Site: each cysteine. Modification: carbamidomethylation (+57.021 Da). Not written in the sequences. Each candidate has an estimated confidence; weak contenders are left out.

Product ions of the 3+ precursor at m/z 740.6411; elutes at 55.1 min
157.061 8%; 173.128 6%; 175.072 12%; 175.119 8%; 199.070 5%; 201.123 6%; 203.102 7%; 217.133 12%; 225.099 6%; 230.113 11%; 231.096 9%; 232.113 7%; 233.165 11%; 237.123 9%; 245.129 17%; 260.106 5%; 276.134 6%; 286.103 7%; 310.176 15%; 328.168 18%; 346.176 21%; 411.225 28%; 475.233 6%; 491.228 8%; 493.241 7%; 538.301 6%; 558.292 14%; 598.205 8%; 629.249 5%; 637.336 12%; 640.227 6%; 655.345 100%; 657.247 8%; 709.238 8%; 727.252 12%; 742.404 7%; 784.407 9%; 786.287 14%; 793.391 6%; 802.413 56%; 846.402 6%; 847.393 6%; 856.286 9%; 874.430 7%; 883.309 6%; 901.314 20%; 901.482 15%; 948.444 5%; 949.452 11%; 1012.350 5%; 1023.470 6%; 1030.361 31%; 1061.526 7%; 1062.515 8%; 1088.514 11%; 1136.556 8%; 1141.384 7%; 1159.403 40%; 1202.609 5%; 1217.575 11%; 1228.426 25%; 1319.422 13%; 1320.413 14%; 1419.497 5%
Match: SSEESHEDEECVFPFTYK
Chance of being right: 99%
Modifications: only the fixed ones | Formula: C96H134N22O37S | Precursor mass error: +0.6 ppm | Intensity explained: 64% | Protein match: Binder of sperm 1 (rsvp14, B7VBV2)
Assigned peaks:
  310.176 y2
  411.225 y3
  558.292 y4
  655.345 y5
  802.413 y6
  901.482 y7
  175.072 b2
  657.247 b6
  786.287 b7
  901.314 b8
  1030.361 b9
  1159.403 b10
  1319.422 b11
  637.336 y5-H2O
  784.407 y6-H2O
  157.061 b2-H2O
  286.103 b3-H2O
  883.309 b8-H2O
  1012.350 b9-H2O
  1141.384 b10-H2O
  629.249 a6
  217.133 internal-FP-CO
  225.099 internal-SH
  232.113 internal-CV-CO
  245.129 internal-FP
  260.106 internal-CV
  328.168 internal-PFT-H2O
  346.176 internal-PFT
  493.241 internal-FPFT

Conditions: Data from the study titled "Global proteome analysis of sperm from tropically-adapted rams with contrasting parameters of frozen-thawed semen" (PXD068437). Origin (species): Ovis aries. Sample conditions: strain: hair sheep. Proteolysis: trypsin. The spectra were recorded on Q Exactive Plus.